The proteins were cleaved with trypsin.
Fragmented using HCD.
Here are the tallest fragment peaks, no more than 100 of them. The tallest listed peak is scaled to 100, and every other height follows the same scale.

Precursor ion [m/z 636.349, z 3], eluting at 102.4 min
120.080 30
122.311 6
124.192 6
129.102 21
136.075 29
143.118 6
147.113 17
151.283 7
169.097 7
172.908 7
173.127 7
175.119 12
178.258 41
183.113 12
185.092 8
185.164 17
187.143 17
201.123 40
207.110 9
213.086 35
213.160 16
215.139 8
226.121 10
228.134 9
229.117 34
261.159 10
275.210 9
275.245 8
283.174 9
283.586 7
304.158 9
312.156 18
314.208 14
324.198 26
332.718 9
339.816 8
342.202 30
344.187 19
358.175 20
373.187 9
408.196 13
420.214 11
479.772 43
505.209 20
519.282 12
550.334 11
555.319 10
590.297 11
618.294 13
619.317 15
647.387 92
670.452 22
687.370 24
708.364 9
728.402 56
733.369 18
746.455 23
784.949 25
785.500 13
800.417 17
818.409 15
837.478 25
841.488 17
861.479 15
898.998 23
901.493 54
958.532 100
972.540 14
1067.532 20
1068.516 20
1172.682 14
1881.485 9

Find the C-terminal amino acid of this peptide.
Lysine, i.e. K.

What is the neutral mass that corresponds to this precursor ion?
Multiplying (m/z − 1.00728) by 3 gives a neutral mass of 1906.025 Da.

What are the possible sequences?
EVFM(ox)LVTLPDVPGAFKK
Chance of being right: 0.99

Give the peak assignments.
y1: 147.113
y2: 275.210
y5: 550.334
y6: 647.387
y6++: 324.198
y7: 746.455
y8: 861.479
y9: 958.532
y9++: 479.772
y11: 1172.682
b2: 229.117
y1-H2O: 129.102
b3-H2O: 358.175
b4-H2O: 505.209
b5-H2O: 618.294
b7-H2O: 818.409
a2: 201.123
internal PGA: 226.121
internal PDV: 312.156
internal LVT: 314.208
internal PGAF: 373.187
internal FM(ox)L: 408.196
immonium F: 120.080

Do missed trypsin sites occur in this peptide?
The peptide has 1, after K16.

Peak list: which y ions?
y1, y2, y5, y6, y7, y8, y9 and y11.